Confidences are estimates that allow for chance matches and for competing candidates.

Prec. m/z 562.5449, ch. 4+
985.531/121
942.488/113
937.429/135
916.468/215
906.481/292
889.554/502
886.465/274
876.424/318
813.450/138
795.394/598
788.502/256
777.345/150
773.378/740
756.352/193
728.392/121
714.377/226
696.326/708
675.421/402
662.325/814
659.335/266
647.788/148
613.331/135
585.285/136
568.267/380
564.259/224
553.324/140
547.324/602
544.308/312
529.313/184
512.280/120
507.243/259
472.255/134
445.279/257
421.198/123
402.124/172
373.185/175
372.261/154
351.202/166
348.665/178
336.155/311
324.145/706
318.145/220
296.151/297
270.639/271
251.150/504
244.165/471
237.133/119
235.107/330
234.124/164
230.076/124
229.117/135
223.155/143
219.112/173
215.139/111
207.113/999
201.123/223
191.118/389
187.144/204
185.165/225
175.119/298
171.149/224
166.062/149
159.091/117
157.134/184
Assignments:
613.331  y_5+
714.377  y_6+ +T
813.450  y_7+ +V
942.488  y_8+ +E
886.465  b_17++
171.149  a_2+
Proposed peptide: VVHAKGAGAFGYFEVTHDITK
How sure: high
Close rivals: none
Modified residues: none
Formula: C104H155N27O29
Explained intensity: 6%
Cleavages seen: 5 of 20
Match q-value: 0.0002
Protein: Catalase (CAT, P04040)
Organism: Homo sapiens
Measured neutral mass: 2246.150 Da
Residues the ladder does not order: V1-F13, D18-K21
Probable co-eluting peptide: SFTIKPVGFK, 2+, precursor 562.33. Ions: b_2+ 235.107, b_3+ 336.155, y_3+ 351.202, y_5+ 547.324, y_6+ 675.421, y_7+ 788.502, y_8+ 889.554

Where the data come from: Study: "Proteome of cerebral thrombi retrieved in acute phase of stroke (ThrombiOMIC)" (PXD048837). The analysed material came from Homo sapiens. Sample details: material: cerebral thrombus; clinical group: acute ischemic stroke with large vessel occlusion; treatment: mechanical thrombectomy; extract: gel portion 130-40 kDa, in-gel tryptic digest. Proteins were subjected to digestion with trypsin. The fragmentation method was HCD, and the measurements were made on Q Exactive.